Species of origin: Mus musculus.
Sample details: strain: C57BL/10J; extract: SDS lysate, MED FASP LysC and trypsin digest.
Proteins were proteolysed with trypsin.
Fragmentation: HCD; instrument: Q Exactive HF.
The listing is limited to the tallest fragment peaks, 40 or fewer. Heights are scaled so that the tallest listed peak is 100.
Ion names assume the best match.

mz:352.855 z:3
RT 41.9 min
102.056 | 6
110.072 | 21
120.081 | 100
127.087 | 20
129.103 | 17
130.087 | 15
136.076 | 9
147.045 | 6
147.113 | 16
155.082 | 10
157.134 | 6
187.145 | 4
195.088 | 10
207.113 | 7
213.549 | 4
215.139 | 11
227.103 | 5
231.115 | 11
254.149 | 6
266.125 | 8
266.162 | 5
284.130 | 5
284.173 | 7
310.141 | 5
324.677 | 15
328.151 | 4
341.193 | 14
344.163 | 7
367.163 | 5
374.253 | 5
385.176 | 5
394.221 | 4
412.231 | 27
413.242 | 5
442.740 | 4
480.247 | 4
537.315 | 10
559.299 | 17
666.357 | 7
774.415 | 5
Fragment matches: 147.113 y(1) +K; 284.173 y(2) +H; 341.193 y(3) +G; 412.231 y(4) +A; 559.299 y(5) +F; 155.082 b(2) +GP; 385.176 b(4) +ET; 129.103 y(1)-H2O; 130.087 y(1)-NH3; 266.162 y(2)-H2O; 394.221 y(4)-H2O; 442.740 y(8)-H2O++; 367.163 b(4)-H2O; 480.247 b(5)-H2O; 127.087 a(2); 187.145 TL-CO internal; 195.088 GH internal; 215.139 TL internal; 227.103 PE internal; 266.125 AGH internal; 310.141 PET-H2O internal; 328.151 PET internal; 102.056 imm E; 110.072 imm H; 120.081 imm F
Top hit: GPETLFAGHK
ID confidence: 99%
Modified residues: none
Theoretical neutral mass: 1055.5400 Da
Intensity explained: 76%
Cleavages seen: 7 of 9
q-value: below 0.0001
Order not shown by the fragments: G1-P2, E3-T4